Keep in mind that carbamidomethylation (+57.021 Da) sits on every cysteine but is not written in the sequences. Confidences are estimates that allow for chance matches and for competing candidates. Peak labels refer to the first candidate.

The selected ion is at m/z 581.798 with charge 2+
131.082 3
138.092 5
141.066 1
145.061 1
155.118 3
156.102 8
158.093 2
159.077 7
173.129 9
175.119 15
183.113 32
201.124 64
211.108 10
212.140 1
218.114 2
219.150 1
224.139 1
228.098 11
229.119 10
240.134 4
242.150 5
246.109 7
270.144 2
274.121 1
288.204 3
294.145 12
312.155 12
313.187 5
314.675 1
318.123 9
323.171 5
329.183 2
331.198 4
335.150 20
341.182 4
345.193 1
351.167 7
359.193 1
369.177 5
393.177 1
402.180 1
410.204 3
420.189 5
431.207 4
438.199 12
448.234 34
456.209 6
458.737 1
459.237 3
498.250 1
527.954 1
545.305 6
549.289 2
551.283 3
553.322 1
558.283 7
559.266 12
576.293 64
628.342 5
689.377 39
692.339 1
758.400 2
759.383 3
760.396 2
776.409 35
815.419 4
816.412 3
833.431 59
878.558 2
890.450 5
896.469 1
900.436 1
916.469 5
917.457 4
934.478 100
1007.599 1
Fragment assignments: 175.119 y1+ +R, 335.150 y2+ +C, 448.234 y3+ +L, 576.293 y4+ +Q, 689.377 y5+ +I, 345.193 y5++, 776.409 y6+ +S, 833.431 y7+ +G, 934.478 y8+ +T, 229.119 b2+ +EV, 158.093 y1-NH3+, 318.123 y2-NH3+, 431.207 y3-NH3+, 558.283 y4-H2O+, 559.266 y4-NH3+, 758.400 y6-H2O+, 759.383 y6-NH3+, 815.419 y7-H2O+, 816.412 y7-NH3+, 916.469 y8-H2O+, 917.457 y8-NH3+, 458.737 y8-H2O++, 211.108 b2-H2O+, 312.155 b3-H2O+, 369.177 b4-H2O+, 456.209 b5-H2O+, 201.124 a2+, 131.082 int(TG-CO), 141.066 int(TG-H2O), 145.061 int(GS), 159.077 int(TG), 228.098 int(TGS-H2O), 242.150 int(IQ), 246.109 int(TGS), 274.121 int(LC), 329.183 int(SIQ), 359.193 int(TGSI), 402.180 int(QLC)
Rank 1: EVTGSIQLCR
Probability correct: 99%
Explained intensity: 78%
Protein match: Sarcoplasmic/endoplasmic reticulum calcium ATPase 1 (Atp2a1, Q8R429)
Position in protein: 606-615
Protein's organism: Mus musculus
Residues whose order the peaks leave open: E1-V2

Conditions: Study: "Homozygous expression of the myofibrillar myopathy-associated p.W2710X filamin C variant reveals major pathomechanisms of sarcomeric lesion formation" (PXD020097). The sample material stems from Mus musculus. Recorded for this sample: material: soleus muscle fiber sarcoplasm, laser-microdissected; extract: tryptic digest. Digest: trypsin. Acquisition was done on Q Exactive.